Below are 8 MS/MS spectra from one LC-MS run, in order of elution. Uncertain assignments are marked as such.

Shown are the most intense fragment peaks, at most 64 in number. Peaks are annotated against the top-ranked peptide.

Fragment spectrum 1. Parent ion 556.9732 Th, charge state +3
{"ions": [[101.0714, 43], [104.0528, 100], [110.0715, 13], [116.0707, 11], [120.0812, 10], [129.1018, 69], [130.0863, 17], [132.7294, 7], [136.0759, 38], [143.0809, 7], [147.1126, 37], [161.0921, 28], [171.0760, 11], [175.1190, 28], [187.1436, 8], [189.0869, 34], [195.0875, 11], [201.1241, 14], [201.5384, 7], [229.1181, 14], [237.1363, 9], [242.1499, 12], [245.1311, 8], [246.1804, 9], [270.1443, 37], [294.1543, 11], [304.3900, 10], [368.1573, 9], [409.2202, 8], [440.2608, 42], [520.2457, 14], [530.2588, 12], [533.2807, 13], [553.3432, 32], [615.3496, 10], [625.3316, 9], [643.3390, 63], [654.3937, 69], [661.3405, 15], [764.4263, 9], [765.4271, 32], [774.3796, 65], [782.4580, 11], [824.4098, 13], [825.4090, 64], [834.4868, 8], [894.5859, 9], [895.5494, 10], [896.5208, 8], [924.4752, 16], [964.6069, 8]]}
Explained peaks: 101.0714 [Q immonium], 104.0528 [M immonium], 110.0715 [H immonium], 129.1018 [y1-H2O], 130.0863 [y1-NH3], 143.0809 [internal-AA], 147.1126 [y1], 195.0875 [internal-GH], 237.1363 [internal-HV], 242.1499 [internal-LQ], 245.1311 [internal-IM], 246.1804 [y2], 270.1443 [b3-NH3], 294.1543 [internal-GHV], 409.2202 [internal-TIGH], 440.2608 [y4], 530.2588 [b6], 553.3432 [y5], 615.3496 [a7], 625.3316 [b7-H2O], 643.3390 [b7], 654.3937 [y6], 765.4271 [y7-NH3], 774.3796 [b8], 782.4580 [y7]
Likeliest peptide: KSAAN(deam)GIMLQTIGHVK (0.80); something unlisted (0.20)

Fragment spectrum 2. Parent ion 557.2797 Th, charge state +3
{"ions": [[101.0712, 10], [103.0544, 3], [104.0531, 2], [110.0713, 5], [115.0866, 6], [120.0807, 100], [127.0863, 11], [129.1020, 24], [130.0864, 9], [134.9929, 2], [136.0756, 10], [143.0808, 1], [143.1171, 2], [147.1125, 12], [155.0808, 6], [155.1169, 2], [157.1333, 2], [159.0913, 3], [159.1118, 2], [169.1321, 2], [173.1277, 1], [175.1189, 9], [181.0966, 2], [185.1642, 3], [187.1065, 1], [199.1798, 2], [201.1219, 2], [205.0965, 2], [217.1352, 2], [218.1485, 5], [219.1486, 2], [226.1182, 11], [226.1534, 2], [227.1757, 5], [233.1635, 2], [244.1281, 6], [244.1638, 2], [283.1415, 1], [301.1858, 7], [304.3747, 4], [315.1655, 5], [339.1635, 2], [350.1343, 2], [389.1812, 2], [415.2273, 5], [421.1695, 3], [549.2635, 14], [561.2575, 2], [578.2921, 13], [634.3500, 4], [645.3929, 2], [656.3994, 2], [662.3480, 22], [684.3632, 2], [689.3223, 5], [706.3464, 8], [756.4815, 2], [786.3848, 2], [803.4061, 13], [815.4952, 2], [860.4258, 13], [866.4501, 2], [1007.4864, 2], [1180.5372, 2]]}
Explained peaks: 101.0712 [Q immonium], 115.0866 [internal-AA-CO], 120.0807 [F immonium], 127.0863 [internal-GP-CO], 129.1020 [y1-H2O], 130.0864 [y1-NH3], 136.0756 [Y immonium], 143.0808 [internal-AA], 147.1125 [y1], 155.0808 [internal-GP], 205.0965 [internal-FG], 226.1182 [b2-H2O], 226.1534 [y2-H2O], 244.1281 [b2], 244.1638 [y2], 283.1415 [internal-GPQ], 301.1858 [y3], 350.1343 [internal-DYA], 389.1812 [b3-H2O], 415.2273 [y4], 421.1695 [internal-DYAA], 549.2635 [b5], 561.2575 [y5-NH3], 578.2921 [y5], 634.3500 [a6], 662.3480 [b6], 689.3223 [y6-NH3], 706.3464 [y6], 786.3848 [y7-NH3], 803.4061 [y7], 860.4258 [y8], 866.4501 [b8], 1007.4864 [y9]
Likeliest peptide: KDYAAIFGPQYNGPK selected as M+1 (0.90)
Elemental formula: C78H113N19O22
Order not shown by the fragments: K1-D2, Y3-A5

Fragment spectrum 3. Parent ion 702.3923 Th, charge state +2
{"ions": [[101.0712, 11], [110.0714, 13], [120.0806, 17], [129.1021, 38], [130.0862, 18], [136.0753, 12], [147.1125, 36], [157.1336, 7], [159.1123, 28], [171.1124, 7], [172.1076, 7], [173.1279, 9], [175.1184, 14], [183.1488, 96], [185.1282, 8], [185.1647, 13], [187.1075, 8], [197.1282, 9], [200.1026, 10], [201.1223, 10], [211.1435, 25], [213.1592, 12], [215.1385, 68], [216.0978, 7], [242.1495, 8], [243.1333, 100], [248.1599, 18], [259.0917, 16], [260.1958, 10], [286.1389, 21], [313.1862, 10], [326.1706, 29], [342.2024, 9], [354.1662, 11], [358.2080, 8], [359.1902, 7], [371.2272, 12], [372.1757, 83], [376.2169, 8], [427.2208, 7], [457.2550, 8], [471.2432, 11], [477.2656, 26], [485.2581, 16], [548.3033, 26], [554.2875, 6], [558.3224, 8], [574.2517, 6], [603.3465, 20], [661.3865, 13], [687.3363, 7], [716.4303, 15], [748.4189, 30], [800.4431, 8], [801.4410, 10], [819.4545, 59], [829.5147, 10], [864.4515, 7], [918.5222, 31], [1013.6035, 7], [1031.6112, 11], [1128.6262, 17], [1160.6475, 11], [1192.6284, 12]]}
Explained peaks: 101.0712 [Q immonium], 129.1021 [y1-H2O], 130.0862 [y1-NH3], 147.1125 [y1], 157.1336 [internal-IA-CO], 171.1124 [internal-VA], 173.1279 [internal-SI-CO], 185.1282 [internal-IA], 185.1647 [internal-LV-CO], 201.1223 [internal-SI], 213.1592 [internal-LV], 215.1385 [a2], 243.1333 [b2], 248.1599 [y2], 259.0917 [internal-EE], 342.2024 [internal-ELV], 354.1662 [b3-H2O], 358.2080 [y3-H2O], 359.1902 [y3-NH3], 371.2272 [internal-LVAS], 372.1757 [b3], 376.2169 [y3], 471.2432 [internal-EELV], 477.2656 [y4], 485.2581 [b4], 548.3033 [y5], 661.3865 [y6], 748.4189 [y7], 801.4410 [y8-H2O], 819.4545 [y8], 918.5222 [y9], 1013.6035 [y10-H2O], 1031.6112 [y10], 1160.6475 [y11]
Likeliest peptide: IEELVASIATQTK selected as M+1 (0.99)
Elemental formula: C61H107N15O22
Order not shown by the fragments: I1-E2

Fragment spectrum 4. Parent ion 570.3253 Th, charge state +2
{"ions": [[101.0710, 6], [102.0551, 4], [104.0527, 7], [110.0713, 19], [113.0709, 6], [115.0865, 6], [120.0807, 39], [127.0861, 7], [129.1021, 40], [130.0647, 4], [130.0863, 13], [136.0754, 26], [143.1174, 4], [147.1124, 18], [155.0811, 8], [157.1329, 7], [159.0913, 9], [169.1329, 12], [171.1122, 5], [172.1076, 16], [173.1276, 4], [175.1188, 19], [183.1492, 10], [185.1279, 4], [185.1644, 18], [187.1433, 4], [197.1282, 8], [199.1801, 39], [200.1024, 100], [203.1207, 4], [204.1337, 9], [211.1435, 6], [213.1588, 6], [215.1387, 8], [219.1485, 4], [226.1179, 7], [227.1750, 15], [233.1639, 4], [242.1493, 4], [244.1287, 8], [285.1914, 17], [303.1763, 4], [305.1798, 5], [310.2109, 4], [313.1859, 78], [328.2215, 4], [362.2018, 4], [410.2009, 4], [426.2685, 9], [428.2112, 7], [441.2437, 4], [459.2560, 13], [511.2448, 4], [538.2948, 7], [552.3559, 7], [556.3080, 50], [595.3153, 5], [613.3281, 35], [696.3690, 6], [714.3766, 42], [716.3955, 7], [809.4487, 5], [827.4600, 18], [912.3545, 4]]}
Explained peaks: 127.0861 [internal-GP-CO], 129.1021 [y1-H2O], 130.0863 [y1-NH3], 147.1124 [y1], 155.0811 [internal-GP], 172.1076 [a2], 185.1644 [internal-VL-CO], 187.1433 [internal-LT-CO], 197.1282 [internal-LT-H2O], 199.1801 [internal-LL-CO], 200.1024 [b2], 204.1337 [y2], 213.1588 [internal-VL], 215.1387 [internal-LT], 227.1750 [internal-LL], 285.1914 [a3], 305.1798 [y3], 310.2109 [internal-LLT-H2O], 313.1859 [b3], 328.2215 [internal-LLT], 362.2018 [y4], 410.2009 [internal-PPGTG], 426.2685 [b4], 441.2437 [y5-H2O], 459.2560 [y5], 538.2948 [y6-H2O], 556.3080 [y6], 595.3153 [y7-H2O], 613.3281 [y7], 696.3690 [y8-H2O], 714.3766 [y8], 809.4487 [y9-H2O], 827.4600 [y9]
Likeliest peptide: (carb)-GVLLTGPPGTGK (0.90)
Elemental formula: C50H86N14O16
Order not shown by the fragments: G1-V2

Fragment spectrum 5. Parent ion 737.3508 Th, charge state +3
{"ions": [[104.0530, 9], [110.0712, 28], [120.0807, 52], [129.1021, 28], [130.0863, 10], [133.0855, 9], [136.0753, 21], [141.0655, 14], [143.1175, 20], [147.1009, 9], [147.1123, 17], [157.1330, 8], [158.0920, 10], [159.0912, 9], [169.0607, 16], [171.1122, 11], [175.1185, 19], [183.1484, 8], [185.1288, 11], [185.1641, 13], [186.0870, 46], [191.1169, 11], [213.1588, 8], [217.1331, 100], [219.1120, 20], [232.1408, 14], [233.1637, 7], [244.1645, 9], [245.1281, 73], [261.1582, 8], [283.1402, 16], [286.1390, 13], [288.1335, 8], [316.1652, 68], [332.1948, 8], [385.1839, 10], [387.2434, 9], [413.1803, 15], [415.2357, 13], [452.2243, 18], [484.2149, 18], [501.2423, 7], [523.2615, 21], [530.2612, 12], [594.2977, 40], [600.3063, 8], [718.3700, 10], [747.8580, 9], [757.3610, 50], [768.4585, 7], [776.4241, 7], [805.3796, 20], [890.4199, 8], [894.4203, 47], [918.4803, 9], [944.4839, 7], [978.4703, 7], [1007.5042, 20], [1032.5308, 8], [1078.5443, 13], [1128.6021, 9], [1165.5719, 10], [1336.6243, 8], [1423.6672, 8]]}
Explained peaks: 110.0712 [H immonium], 120.0807 [F immonium], 136.0753 [Y immonium], 143.1175 [internal-AV-CO], 157.1330 [internal-AL-CO], 158.0920 [a2], 169.0607 [b2-NH3], 171.1122 [internal-AV], 175.1185 [y1], 185.1288 [internal-AL], 186.0870 [b2], 191.1169 [internal-FA-CO], 217.1331 [internal-PF-CO], 219.1120 [internal-FA], 232.1408 [y2], 245.1281 [internal-PF], 283.1402 [b3], 286.1390 [internal-AVD], 316.1652 [internal-PFA], 413.1803 [b4-NH3], 415.2357 [internal-PFAV], 452.2243 [y4], 484.2149 [b5-NH3], 501.2423 [b5], 523.2615 [y5], 530.2612 [internal-PFAVD], 594.2977 [y6], 747.8580 [y15 2+], 757.3610 [y7], 890.4199 [y18 2+], 894.4203 [y8], 1007.5042 [y9], 1078.5443 [y10], 1165.5719 [y11], 1423.6672 [y14]
Likeliest peptide: ANPFAVDASGNSALHYAAGYGR selected as M+1 (0.99)
Elemental formula: C97H141N29O31
Order not shown by the fragments: A1-N2, V6-D7, S9-N11, G19-Y20

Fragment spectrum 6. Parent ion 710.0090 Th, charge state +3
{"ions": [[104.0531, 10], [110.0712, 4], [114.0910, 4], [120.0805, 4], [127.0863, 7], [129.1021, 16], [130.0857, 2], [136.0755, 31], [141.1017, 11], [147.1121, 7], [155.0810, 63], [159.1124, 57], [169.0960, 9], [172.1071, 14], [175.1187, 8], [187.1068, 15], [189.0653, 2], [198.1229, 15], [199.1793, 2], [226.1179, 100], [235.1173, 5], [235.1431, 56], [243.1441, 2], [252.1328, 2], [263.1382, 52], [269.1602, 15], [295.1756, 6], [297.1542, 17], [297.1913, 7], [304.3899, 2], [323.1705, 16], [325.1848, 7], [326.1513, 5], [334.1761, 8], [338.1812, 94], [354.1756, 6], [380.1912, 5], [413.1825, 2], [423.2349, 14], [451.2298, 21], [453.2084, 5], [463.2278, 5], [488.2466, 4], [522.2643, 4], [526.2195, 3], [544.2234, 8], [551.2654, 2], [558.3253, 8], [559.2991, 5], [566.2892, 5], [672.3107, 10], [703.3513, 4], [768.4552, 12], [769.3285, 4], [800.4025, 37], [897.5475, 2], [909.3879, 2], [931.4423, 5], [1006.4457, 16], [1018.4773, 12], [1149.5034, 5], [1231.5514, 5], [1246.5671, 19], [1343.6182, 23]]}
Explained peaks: 104.0531 [M immonium], 110.0712 [H immonium], 127.0863 [internal-PG-CO], 136.0755 [Y immonium], 141.1017 [internal-AP-CO], 155.0810 [internal-PG], 169.0960 [internal-AP], 175.1187 [y1], 226.1179 [internal-APG], 235.1173 [internal-PH], 235.1431 [a2], 263.1382 [b2], 297.1542 [internal-APGA], 323.1705 [internal-PGAP], 326.1513 [internal-PPM], 334.1761 [b3], 338.1812 [y2], 380.1912 [internal-PGAPG], 413.1825 [internal-PPMS], 451.2298 [internal-PGAPGA], 453.2084 [y3], 463.2278 [internal-PHLD], 488.2466 [b5], 544.2234 [internal-PPMSM], 551.2654 [internal-PGAPPM], 566.2892 [y4], 672.3107 [y11 2+], 703.3513 [y5], 800.4025 [y6], 931.4423 [y7], 1018.4773 [y8], 1149.5034 [y9], 1246.5671 [y10], 1343.6182 [y11]
Likeliest peptide: VYAPGAPGAPPMSMPHLDYR selected as M+1 (0.99)
Elemental formula: C96H143N25O26S2
Source protein: Malate dehydrogenase (quinone) (PCOR1329_LOCUS59276, A0ABN9VLV4)
Order not shown by the fragments: V1-Y2, P4-G5, A6-A9

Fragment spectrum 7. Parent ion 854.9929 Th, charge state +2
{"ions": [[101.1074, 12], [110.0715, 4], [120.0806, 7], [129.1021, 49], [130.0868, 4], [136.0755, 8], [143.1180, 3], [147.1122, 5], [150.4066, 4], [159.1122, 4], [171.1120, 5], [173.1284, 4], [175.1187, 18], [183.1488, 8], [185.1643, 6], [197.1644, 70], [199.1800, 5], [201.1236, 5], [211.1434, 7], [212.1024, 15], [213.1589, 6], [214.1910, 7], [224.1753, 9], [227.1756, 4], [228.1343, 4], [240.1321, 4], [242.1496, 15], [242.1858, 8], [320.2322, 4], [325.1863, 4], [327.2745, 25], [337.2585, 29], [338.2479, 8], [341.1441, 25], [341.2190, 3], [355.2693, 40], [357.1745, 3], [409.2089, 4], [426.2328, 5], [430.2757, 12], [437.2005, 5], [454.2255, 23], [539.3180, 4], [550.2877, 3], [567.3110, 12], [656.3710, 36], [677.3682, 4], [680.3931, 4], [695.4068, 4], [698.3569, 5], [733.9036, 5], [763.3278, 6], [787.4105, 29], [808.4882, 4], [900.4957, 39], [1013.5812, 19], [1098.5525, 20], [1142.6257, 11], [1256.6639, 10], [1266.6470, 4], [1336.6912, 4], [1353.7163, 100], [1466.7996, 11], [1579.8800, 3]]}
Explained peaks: 101.1074 [a1], 175.1187 [y1], 183.1488 [internal-LP-CO], 199.1800 [internal-IL-CO], 211.1434 [internal-LP], 212.1024 [internal-PN], 214.1910 [a2], 224.1753 [b2-H2O], 227.1756 [internal-IL], 242.1858 [b2], 325.1863 [internal-LPN], 327.2745 [a3], 337.2585 [b3-H2O], 341.1441 [internal-PNE], 355.2693 [b3], 357.1745 [internal-NEI], 454.2255 [internal-LPNE], 567.3110 [internal-PNEII], 656.3710 [y6], 677.3682 [y12 2+], 695.4068 [b6], 698.3569 [internal-PNEIIM], 733.9036 [y13 2+], 787.4105 [y7], 808.4882 [b7], 900.4957 [y8], 1013.5812 [y9], 1142.6257 [y10], 1256.6639 [y11], 1336.6912 [y12-NH3], 1353.7163 [y12], 1466.7996 [y13], 1579.8800 [y14]
Likeliest peptide: KILPNEIIMPAELAR selected as M+1 (0.98)
Elemental formula: C77H134N20O21S
Source protein: GH15-like domain-containing protein (PCOR1329_LOCUS67523, A0ABN9WHY2)
Order not shown by the fragments: P10-A14

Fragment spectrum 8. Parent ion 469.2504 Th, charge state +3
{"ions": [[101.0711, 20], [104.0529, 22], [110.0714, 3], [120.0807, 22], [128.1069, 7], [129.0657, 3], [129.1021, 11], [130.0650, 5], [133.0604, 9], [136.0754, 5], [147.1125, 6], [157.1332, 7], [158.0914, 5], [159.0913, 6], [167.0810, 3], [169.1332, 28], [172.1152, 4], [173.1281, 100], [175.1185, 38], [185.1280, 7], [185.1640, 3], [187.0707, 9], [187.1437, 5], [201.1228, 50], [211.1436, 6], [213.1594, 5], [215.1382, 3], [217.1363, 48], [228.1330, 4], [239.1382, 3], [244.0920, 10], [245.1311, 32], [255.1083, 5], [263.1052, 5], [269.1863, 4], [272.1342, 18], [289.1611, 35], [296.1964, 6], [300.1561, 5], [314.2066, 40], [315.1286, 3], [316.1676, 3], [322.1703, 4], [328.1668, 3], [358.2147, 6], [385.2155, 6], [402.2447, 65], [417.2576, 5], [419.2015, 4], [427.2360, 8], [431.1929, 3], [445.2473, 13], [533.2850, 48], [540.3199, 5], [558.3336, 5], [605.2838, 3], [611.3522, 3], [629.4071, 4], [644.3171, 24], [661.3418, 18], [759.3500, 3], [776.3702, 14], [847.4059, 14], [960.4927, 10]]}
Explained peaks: 101.0711 [Q immonium], 104.0529 [M immonium], 157.1332 [internal-LA-CO], 158.0914 [y1-NH3], 173.1281 [a2], 175.1185 [y1], 185.1280 [internal-LA], 185.1640 [internal-VL-CO], 187.0707 [internal-AD], 201.1228 [b2], 213.1594 [internal-VL], 217.1363 [internal-LM-CO], 228.1330 [internal-IN], 244.0920 [internal-DQ], 245.1311 [internal-LM], 272.1342 [y2-NH3], 289.1611 [y2], 296.1964 [b3-H2O], 300.1561 [internal-LAD], 314.2066 [b3], 315.1286 [internal-ADQ], 316.1676 [internal-MLA], 358.2147 [internal-LML], 385.2155 [y3-NH3], 402.2447 [y3], 427.2360 [b4-H2O], 431.1929 [internal-MLAD], 445.2473 [b4], 533.2850 [y4], 540.3199 [b5-H2O], 558.3336 [b5], 611.3522 [b6-H2O], 644.3171 [y5-NH3], 661.3418 [y5], 759.3500 [y6-NH3], 776.3702 [y6], 847.4059 [y7], 960.4927 [y8]
Likeliest peptide: TVLMLADQMINR selected as M+1 (0.99)
Elemental formula: C59H105N17O18S2
Order not shown by the fragments: T1-V2

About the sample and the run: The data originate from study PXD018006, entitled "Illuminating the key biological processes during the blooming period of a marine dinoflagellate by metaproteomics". The sample was taken from Prorocentrum donghaiense. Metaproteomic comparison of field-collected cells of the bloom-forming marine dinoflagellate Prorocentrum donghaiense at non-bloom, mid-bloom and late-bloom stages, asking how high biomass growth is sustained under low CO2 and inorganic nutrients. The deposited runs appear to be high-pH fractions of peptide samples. Conditions of this sample: material: cells (field phytoplankton); setting: coastal sea, dinoflagellate bloom area; extract: tryptic peptides, high-pH reversed-phase fraction. Protein cleavage by trypsin. Tandem mass spectra were obtained on Q Exactive HF by means of HCD fragmentation.